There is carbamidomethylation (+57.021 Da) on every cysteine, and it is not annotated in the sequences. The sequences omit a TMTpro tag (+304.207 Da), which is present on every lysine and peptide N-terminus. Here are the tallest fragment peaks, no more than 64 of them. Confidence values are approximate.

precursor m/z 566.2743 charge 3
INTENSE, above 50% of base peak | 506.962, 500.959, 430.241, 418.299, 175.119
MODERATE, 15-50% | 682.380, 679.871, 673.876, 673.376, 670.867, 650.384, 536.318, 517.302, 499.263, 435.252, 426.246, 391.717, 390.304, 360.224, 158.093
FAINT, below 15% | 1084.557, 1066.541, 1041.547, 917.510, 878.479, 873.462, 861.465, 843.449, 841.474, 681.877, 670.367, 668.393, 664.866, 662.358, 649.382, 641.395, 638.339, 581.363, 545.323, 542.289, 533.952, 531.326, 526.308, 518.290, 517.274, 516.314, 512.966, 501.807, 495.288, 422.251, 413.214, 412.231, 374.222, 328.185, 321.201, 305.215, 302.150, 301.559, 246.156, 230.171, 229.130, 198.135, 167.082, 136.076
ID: IYS(ph)PVRS(ph)PSAR
Certainty: probable, 90%
Mods: phosphorylation on S3 and phosphorylation on S7; Precursor error: -3.6 ppm; Explained intensity: 40%; From protein: Pleckstrin homology domain-containing family A member 6 (Plekha6, Q7TQG1); Organism: Mus musculus; Measured neutral mass: 1695.801 Da; Order not fixed by the main ion series: S3-S7, P8-S9
Marked peaks:
136.076  imm. Y
158.093  y1-NH3
175.119  y1
229.130  y2-NH3
246.156  y2
305.215  cleaved tag
328.185  y6-H3PO4++
390.304  a1
412.231  y4-H2O
413.214  y4-NH3
418.299  b1
426.246  y8-H3PO4++
430.241  y4
499.263  y5-H3PO4
501.807  b6-H3PO4++
581.363  b2
650.384  b3-H3PO4

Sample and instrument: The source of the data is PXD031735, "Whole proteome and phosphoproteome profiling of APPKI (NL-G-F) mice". The origin of the sample is Mus musculus. The digestion used trypsin. For these measurements the instrument was Q Exactive HF and fragmentation was done by HCD.